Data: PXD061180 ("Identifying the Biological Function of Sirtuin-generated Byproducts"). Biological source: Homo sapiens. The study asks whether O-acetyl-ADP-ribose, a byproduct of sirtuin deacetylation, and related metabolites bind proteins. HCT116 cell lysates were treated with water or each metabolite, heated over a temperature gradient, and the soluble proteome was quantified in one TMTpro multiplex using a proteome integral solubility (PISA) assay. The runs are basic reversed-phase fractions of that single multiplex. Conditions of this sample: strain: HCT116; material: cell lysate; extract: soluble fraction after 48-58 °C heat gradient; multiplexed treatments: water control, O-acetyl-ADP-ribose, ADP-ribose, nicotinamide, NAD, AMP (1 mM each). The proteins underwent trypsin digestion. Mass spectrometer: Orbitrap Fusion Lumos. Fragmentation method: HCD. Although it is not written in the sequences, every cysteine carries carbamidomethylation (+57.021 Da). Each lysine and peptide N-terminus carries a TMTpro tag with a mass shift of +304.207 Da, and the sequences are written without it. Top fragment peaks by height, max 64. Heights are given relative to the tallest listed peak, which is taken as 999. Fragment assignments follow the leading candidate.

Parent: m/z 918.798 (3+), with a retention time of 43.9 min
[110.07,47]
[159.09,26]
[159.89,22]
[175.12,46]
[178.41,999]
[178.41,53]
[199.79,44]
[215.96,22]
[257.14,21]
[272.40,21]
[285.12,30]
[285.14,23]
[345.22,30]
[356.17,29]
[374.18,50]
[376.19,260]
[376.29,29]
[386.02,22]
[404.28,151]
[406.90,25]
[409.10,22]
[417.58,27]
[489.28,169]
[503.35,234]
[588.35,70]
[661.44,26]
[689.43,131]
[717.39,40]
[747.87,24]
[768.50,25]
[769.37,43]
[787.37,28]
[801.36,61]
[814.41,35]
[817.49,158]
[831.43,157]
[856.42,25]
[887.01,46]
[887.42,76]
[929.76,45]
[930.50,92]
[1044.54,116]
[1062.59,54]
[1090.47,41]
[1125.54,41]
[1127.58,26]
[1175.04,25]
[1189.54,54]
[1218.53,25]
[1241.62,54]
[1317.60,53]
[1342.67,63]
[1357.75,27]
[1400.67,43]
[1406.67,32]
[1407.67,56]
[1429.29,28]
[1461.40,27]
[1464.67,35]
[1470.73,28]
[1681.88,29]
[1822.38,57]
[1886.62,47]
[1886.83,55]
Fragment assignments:
immonium W 159.09
y1 175.12
y3 376.19
a1 376.29
b1 404.28
y4 489.28
b2 503.35
y5 588.35
a3 661.44
b3 689.43
y6 717.39
y7-NH3 814.41
b4 817.49
y7 831.43
y8 930.50
y9 1044.54
b7 1062.59
y10-CH4SO 1127.58
y11-CH4SO 1241.62
y12-CH4SO 1342.67
y12 1406.67
y13-CH4SO 1470.73
ID: VVWQTGSGTQTNM[+15.9949]NVNEVISNR (almost certain, 99%)
Elemental formula: C109[13C]7H189N33[15N]2O40S
Monoisotopic mass: 2753.3727 Da
Matched intensity: 44%
Cleavages seen: 14 of 21
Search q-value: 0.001
Protein's organism: Homo sapiens
Neutral mass: 2753.372 Da
Residues whose order the peaks leave open: T5-S7, G8-Q10, T11-M13, S20-N21